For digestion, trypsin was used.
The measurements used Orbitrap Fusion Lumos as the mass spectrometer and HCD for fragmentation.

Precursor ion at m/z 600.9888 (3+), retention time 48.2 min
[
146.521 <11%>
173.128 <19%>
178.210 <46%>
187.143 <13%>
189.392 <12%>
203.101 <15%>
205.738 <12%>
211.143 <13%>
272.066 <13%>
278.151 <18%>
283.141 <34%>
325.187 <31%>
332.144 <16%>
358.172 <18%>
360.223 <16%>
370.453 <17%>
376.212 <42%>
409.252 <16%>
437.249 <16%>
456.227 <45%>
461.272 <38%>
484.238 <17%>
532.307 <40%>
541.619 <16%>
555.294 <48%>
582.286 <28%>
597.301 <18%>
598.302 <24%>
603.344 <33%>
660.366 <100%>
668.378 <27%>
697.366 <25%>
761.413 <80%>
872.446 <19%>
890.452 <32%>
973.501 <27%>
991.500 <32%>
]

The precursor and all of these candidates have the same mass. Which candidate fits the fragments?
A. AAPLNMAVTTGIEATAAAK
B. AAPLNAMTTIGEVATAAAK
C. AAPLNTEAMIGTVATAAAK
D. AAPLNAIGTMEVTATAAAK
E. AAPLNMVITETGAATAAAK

Chosen: E (AAPLNMVITETGAATAAAK).

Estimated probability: 99%
What each peak is: 360.22 (y4), 461.27 (y5), 532.31 (y6), 603.34 (y7), 660.37 (y8), 761.41 (y9), 890.45 (y10), 991.50 (y11), 598.30 (b6), 697.37 (b7), 872.45 (y10-H2O), 973.50 (y11-H2O), 211.14 (internal-PL), 325.19 (internal-PLN), 332.14 (internal-TET), 456.23 (internal-PLNM), 555.29 (internal-PLNMV), 668.38 (internal-PLNMVI)